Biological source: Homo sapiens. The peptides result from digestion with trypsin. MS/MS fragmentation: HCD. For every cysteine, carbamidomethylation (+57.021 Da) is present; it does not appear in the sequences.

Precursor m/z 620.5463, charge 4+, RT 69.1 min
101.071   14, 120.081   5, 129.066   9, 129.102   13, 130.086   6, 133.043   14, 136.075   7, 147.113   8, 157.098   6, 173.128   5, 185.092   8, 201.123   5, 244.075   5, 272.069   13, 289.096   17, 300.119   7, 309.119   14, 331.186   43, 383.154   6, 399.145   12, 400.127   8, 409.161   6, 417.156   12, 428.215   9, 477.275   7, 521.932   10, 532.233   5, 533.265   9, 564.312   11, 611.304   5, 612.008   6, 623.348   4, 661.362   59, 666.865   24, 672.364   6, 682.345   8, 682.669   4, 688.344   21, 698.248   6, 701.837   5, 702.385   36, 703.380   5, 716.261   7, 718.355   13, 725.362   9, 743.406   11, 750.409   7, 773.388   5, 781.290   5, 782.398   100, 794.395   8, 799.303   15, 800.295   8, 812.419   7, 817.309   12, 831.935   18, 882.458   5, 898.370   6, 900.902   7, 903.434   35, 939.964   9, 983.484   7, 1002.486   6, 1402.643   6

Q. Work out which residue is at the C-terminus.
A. That is lysine (K).

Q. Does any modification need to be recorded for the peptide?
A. Modifications to report: none.

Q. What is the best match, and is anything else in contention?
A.
#1 QCQPSDTVCASVRITDPSSSRK: 0.99

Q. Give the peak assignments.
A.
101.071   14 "a1+", 120.081   5 "none", 129.066   9 "none", 129.102   13 "y1-H2O+", 130.086   6 "y1-NH3+", 133.043   14 "imm C(cam)", 136.075   7 "none", 147.113   8 "y1+", 157.098   6 "int(PS-CO)", 173.128   5 "int(TV-CO)", 185.092   8 "int(PS)", 201.123   5 "int(TV)", 244.075   5 "none", 272.069   13 "b2-NH3+", 289.096   17 "b2+", 300.119   7 "int(PSD)", 309.119   14 "none", 331.186   43 "y6++", 383.154   6 "none", 399.145   12 "b3-H2O+", 400.127   8 "b3-NH3+", 409.161   6 "none", 417.156   12 "b3+", 428.215   9 "none", 477.275   7 "y4+", 521.932   10 "y14+++", 532.233   5 "none", 533.265   9 "none", 564.312   11 "y5+", 611.304   5 "none", 612.008   6 "none", 623.348   4 "y11++", 661.362   59 "y6+", 666.865   24 "y12++", 672.364   6 "none", 682.345   8 "none", 682.669   4 "none", 688.344   21 "y19+++", 698.248   6 "b6-H2O+", 701.837   5 "none", 702.385   36 "y13++", 703.380   5 "none", 716.261   7 "b6+", 718.355   13 "none", 725.362   9 "none", 743.406   11 "none", 750.409   7 "none", 773.388   5 "y14-H2O++", 781.290   5 "none", 782.398   100 "y14++", 794.395   8 "none", 799.303   15 "b7-H2O+", 800.295   8 "b7-NH3+", 812.419   7 "none", 817.309   12 "b7+", 831.935   18 "y15++", 882.458   5 "y16++", 898.370   6 "b8-H2O+", 900.902   7 "b16-H2O++", 903.434   35 "none", 939.964   9 "y17++", 983.484   7 "y18++", 1002.486   6 "none", 1402.643   6 "none"

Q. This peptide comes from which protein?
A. Lymphocyte antigen 6H (LY6H, O94772), residues 44 to 65.

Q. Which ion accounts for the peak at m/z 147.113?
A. That's y1+ at m/z 147.113, in other words the last residue (K), charge 1+.